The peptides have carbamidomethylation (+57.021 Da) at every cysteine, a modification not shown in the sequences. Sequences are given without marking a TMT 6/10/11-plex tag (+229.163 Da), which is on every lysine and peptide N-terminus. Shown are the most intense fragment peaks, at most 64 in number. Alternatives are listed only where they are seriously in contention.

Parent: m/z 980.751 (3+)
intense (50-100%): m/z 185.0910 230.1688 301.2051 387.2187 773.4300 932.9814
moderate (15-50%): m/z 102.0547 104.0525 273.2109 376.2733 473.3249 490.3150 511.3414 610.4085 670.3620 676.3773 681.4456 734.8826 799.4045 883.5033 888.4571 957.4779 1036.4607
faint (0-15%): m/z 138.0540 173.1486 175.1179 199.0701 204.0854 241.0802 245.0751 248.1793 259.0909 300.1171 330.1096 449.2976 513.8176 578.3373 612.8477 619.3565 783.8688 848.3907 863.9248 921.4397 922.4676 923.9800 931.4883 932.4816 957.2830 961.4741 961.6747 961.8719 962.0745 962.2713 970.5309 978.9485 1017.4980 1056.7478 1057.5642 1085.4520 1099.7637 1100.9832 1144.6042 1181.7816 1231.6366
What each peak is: imm E 102.0547, cleaved tag 230.1688, EE-H2O internal 241.0802, ED internal 245.0751, EE internal 259.0909, a1 273.2109, b1 301.2051, y1 376.2733, y5²⁺ 387.2187, y2 490.3150, b3 511.3414, b4 610.4085, y3 619.3565, y4 676.3773, b5 681.4456, y5 773.4300, b7 883.5033, y6 888.4571, b8 970.5309, y7 1017.4980, b9 1057.5642, b10 1144.6042, b11 1231.6366
Candidates, best first:
#1 APLVASDSSSSGGS[Phospho]DS[Phospho]EEDPGENK - 55%
#2 APLVASDSSSS[Phospho]GGS[Phospho]DSEEDPGENK - 15%
#3 APLVASDSSSS[Phospho]GGSDS[Phospho]EEDPGENK - 15%
Observed mass: 2939.231 Da

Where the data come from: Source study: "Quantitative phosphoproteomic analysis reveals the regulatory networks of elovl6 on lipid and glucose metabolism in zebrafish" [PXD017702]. The sample comes from Danio rerio. Experimental condition: material: liver; extract: IMAC phosphopeptide enrichment; tmt mix: wild type and elovl6 knockout livers. Enzyme: trypsin. Fragmentation was carried out by HCD, with Q Exactive Plus as the instrument.